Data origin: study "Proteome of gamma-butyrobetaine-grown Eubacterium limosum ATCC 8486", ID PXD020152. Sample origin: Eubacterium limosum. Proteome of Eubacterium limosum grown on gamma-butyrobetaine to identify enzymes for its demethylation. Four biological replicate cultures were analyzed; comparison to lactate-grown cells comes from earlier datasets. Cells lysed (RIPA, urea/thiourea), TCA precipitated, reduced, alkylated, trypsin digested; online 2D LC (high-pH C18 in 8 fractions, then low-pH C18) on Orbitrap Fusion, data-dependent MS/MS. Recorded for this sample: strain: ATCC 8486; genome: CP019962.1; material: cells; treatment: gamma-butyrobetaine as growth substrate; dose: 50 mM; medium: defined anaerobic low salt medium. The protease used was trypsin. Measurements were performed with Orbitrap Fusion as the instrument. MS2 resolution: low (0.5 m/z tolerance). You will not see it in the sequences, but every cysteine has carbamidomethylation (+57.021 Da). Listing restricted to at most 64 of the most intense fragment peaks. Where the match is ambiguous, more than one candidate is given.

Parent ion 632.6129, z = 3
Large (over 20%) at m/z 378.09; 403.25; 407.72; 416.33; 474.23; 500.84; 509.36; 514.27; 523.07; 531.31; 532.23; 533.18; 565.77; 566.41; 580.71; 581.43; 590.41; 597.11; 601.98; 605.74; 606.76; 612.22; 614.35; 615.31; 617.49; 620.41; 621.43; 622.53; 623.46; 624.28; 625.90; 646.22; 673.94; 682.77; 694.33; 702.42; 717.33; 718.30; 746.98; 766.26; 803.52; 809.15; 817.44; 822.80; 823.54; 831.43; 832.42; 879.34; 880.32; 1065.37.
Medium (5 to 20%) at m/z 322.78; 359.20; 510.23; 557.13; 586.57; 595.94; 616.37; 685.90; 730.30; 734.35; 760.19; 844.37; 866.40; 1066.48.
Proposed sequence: DFDMQELWNANEDIR
Probability correct: 99%
PTMs: none
Calculated monoisotopic mass: 1894.8156 Da
Precursor mass error: +0.7 ppm
Share of listed intensity explained: 42%
Cleavages seen: 10 of 14
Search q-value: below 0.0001
Taxon: Eubacterium limosum
Peak annotations: y(6)²⁺ 359.20; b(3) 378.09; y(3) 403.25; y(7)²⁺ 416.33; y(8)²⁺ 509.36; y(4)-H2O 514.27; y(4) 532.23; y(9)²⁺ 565.77; b(9)-H2O²⁺ 581.43; b(9)²⁺ 590.41; b(10)²⁺ 625.90; y(5) 646.22; b(11)-H2O²⁺ 673.94; b(11)²⁺ 682.77; y(11)²⁺ 694.33; y(6) 717.33; y(12)²⁺ 760.19; b(6) 766.26; y(13)²⁺ 817.44; y(7) 831.43; y(7) M+1 832.42; b(7) 879.34; b(7) M+1 880.32; b(8) 1065.37; b(8) M+1 1066.48